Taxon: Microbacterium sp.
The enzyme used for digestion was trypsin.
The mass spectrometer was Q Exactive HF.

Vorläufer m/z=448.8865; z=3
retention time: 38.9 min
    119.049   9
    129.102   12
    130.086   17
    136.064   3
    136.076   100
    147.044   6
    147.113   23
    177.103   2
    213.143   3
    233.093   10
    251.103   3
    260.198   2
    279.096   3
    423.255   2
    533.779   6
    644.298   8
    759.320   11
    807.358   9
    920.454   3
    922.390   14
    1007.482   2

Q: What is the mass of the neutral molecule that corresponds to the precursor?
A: 1343.638 Da, obtained as 3 × (m/z − 1.00728).

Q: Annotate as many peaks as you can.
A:
- y1 +K, 147.11
- y2 +I, 260.20
- y3 +Y, 423.26
- y9²⁺, 533.78
- b2 +YD, 279.10
- b7, 807.36
- b8 +D, 922.39
- y1-H2O, 129.10
- y1-NH3, 130.09
- a2, 251.10
- imm. Y, 136.08

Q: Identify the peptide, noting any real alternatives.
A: YDTGDRVDYIK
Conf.: firm, 99%

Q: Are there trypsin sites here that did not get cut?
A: Cleavage was missed after R6, for a total of 1.

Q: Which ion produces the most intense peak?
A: The identity of the m/z 136.076 peak is imm. Y: the immonium ion of tyrosine.